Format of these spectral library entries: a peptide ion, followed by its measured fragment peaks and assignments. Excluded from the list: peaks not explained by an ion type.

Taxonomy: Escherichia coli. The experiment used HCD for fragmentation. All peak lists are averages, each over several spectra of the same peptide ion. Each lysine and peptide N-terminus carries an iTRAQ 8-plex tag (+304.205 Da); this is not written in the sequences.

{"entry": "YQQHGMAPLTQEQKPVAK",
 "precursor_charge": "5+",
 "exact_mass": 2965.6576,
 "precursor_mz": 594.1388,
 "mass_to_charge": [101.072,102.056,110.072,136.076,305.211,359.742,431.229,451.317,459.741,468.275,522.355,525.262,560.780,575.893,609.305,621.424,665.848,707.369,718.478,724.392,1049.506,1120.552],
 "int": [37.5,13.5,62.9,14.5,37.4,14.5,13.8,41.2,53.2,10.6,38.7,39.8,100.0,9.1,7.7,10.0,15.2,14.1,43.5,14.2,7.3,13.7],
 "assignment": ["immonium Q","immonium E","immonium H","immonium Y","cleaved tag","y4²⁺","b4²⁺","y1","b5²⁺","b1","y2","b6²⁺","b7²⁺","y5²⁺","b8²⁺","y3","b9²⁺","b3-NH3","y4","b3","b6","b7"]}
Certainty: 0.99

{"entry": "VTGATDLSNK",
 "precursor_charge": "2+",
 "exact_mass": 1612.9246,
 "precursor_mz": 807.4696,
 "mass_to_charge": [305.211,376.287,404.281,451.319,487.320,505.331,562.353,565.363,605.397,633.390,652.396,734.440,765.481,798.476,849.466,880.511,962.552,981.557,1031.576,1049.589,1052.597,1109.620,1163.630,1210.667],
 "int": [38.9,20.2,100.0,25.4,9.1,16.9,11.7,13.4,5.7,15.6,16.8,6.7,20.3,6.3,33.9,6.1,11.9,6.6,4.5,5.5,3.6,11.5,7.9,29.4],
 "assignment": ["cleaved tag","a1","b1","y1","b2-H2O","b2","b3","y2","a4","b4","y3","b5","y4","precursor-H2O²⁺","b6","y5","b7","y6","b8-H2O","b8","y7","y8","b9","y9"]}
Certainty: 0.99